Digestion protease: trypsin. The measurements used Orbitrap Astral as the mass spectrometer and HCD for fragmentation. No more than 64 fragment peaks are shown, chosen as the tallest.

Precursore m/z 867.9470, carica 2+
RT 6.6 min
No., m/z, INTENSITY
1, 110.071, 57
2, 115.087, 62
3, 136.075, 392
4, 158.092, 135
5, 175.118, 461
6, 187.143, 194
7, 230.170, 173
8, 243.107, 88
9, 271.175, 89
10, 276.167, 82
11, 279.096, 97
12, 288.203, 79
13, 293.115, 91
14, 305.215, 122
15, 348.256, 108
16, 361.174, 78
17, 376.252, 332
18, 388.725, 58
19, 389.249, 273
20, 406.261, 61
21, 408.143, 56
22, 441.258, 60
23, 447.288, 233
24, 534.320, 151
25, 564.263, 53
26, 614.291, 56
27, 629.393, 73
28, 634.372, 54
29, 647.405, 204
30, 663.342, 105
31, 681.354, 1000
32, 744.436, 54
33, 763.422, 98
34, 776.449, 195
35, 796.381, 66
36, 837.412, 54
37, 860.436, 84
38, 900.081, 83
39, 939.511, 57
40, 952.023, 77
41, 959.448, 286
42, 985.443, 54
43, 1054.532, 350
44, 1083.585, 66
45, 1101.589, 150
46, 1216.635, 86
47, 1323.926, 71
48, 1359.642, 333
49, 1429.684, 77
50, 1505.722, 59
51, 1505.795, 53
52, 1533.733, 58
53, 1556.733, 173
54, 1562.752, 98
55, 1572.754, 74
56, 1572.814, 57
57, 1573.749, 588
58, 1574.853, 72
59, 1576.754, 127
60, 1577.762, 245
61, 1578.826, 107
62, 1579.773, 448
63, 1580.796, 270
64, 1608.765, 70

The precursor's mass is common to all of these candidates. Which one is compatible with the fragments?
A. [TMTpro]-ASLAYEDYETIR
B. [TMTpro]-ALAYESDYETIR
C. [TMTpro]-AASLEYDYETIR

Candidate C, [TMTpro]-AASLEYDYETIR.

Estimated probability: 0.99
Labelled peaks: {"136.08": "imm. Y", "158.09": "y(1)-NH3", "175.12": "y(1)", "271.18": "y(2)-NH3", "279.10": "internal-YD", "288.20": "y(2)", "293.12": "internal-EY", "305.22": "cleaved tag", "348.26": "a(1)", "376.25": "b(1)", "389.25": "y(3)", "447.29": "b(2)", "534.32": "b(3)", "629.39": "b(4)-H2O", "647.41": "b(4)", "663.34": "y(5)-H2O", "681.35": "y(5)", "776.45": "b(5)", "796.38": "y(6)", "939.51": "b(6)", "959.45": "y(7)", "1054.53": "b(7)", "1359.64": "y(11)", "1429.68": "b(10)-H2O"}